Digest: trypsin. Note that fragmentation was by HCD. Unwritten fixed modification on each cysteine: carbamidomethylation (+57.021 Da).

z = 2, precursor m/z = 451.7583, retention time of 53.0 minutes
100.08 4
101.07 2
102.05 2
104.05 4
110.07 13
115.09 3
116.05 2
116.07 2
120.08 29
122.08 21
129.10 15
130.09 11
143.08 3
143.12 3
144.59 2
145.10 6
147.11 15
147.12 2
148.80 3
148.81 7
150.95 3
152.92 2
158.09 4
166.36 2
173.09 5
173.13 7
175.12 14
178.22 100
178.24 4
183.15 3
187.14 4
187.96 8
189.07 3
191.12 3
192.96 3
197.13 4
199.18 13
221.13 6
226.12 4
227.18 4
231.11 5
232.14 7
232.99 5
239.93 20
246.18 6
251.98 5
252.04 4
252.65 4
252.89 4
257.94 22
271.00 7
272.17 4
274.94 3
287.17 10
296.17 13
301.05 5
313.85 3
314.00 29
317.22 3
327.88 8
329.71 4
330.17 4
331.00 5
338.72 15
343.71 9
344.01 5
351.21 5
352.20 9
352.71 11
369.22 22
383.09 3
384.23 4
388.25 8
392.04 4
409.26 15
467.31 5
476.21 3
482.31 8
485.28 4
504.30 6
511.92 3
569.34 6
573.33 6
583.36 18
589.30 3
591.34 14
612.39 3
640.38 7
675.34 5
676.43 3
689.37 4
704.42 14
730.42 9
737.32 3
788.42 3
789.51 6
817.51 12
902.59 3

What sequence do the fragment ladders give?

At charge 2+, a precursor m/z of 451.7583 gives a neutral mass of 901.502 Da.

y fragments, read from the C-terminus, starting with one water and one proton (19.018):
y1 175.12: +156.10 = R
y2 272.17: +97.05 = P
y3 369.22: +97.05 = P
y4 482.31: +113.09 = L/I
y5 583.36: +101.05 = T
y6 730.42: +147.06 = F
Step from the last y ion to MH+: 172.09 = a gap, perhaps A + T

So far the sequence reads [172.09]FTLPPR, with masses in place of the unread parts. L is written for L/I.

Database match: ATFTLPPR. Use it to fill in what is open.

Gap 172.09 -> AT (172.085)
The whole peptide comes to 901.502 Da, against 901.502 measured.

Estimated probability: 99%
Assigned peaks:
- 175.12: y1+
- 272.17: y2+
- 369.22: y3+
- 482.31: y4+
- 583.36: y5+
- 730.42: y6+
- 173.09: b2+
- 158.09: y1-NH3+
- 351.21: y3-H2O+
- 352.20: y3-NH3+
- 145.10: a2+
- 120.08: immonium F
Likely co-fragmented peptide: RPIHSILIANNGMAAVK (4+), giving y1+ 147.11, y2+ 246.18, y3+ 317.22, y4+ 388.25, b4+ 504.30, b5+ 591.34, b6+ 704.42, b7+ 817.51